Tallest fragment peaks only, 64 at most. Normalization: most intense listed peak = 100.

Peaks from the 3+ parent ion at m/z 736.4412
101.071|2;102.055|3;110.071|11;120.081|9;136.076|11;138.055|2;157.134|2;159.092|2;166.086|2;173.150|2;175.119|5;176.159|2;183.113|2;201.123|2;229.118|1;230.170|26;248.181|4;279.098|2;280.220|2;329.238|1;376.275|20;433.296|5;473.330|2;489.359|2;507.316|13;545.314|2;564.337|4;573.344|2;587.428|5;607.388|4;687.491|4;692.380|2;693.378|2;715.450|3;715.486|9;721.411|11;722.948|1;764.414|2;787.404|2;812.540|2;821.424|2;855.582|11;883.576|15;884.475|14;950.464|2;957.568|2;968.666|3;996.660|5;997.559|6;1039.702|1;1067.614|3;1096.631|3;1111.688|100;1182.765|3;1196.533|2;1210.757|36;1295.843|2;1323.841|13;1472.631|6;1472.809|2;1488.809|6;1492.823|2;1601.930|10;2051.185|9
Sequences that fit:
* (tmt)-K(tmt)QPALDVLYDVMK(tmt) (99%)
PTMs: a TMT 6/10/11-plex tag on the N-terminus, a TMT 6/10/11-plex tag on K1 and a TMT 6/10/11-plex tag on K13
Theoretical neutral mass: 2206.3004 Da
Precursor mass error: +0.6 ppm
Matched intensity: 75%
Backbone bonds with an ion: 12 of 12
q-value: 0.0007
Species: Homo sapiens
Neutral mass: 2206.302 Da
Fragment matches:
mz,ion
1111.688,b6
1210.757,b7
230.170,tag ion
376.275,y1
883.576,b4
884.475,y5
507.316,y2
1323.841,b8
721.411,y4
136.076,imm Y
855.582,a4
1601.930,b10
715.486,b2
997.559,y6
996.660,b5
587.428,b1
687.491,a2
968.666,a5
1182.765,a7
1096.631,y7
101.071,imm Q
1492.823,y11
279.098,int. YD
201.123,int. LD-CO
812.540,b3
1295.843,a8
229.118,int. LD

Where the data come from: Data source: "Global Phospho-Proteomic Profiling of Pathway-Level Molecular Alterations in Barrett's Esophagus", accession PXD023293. The sample comes from Homo sapiens. Conditions of this sample: material: esophageal biopsy; multiplexed: Barrett's esophagus, paired adjacent normal and non-Barrett's control biopsies. Cleaved with trypsin. MS/MS acquired on Q Exactive HF-X. Where isotope peaks gave a fragment's charge, it was converted to its singly charged m/z.